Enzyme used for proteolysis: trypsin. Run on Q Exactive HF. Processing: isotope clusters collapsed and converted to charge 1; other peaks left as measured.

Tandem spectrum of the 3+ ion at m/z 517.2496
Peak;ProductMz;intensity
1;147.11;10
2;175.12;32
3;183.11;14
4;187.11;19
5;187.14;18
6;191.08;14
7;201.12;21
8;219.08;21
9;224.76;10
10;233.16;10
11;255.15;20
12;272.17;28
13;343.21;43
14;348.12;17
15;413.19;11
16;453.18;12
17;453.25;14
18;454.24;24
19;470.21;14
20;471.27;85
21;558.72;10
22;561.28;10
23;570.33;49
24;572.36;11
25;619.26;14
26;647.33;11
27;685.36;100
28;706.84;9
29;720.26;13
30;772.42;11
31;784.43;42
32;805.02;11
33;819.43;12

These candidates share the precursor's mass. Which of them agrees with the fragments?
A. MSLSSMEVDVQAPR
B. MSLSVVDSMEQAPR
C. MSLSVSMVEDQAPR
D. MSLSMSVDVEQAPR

The peptide is MSLSSMEVDVQAPR (A).

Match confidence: 0.99
Fragment matches: 175.12 = y1; 183.11 = int SL-H2O; 191.08 = a2; 201.12 = int SL; 219.08 = b2; 255.15 = y2-NH3; 272.17 = y2; 343.21 = y3; 348.12 = int SME; 454.24 = y4-NH3; 471.27 = y4; 570.33 = y5; 619.26 = b6-H2O; 685.36 = y6; 784.43 = y7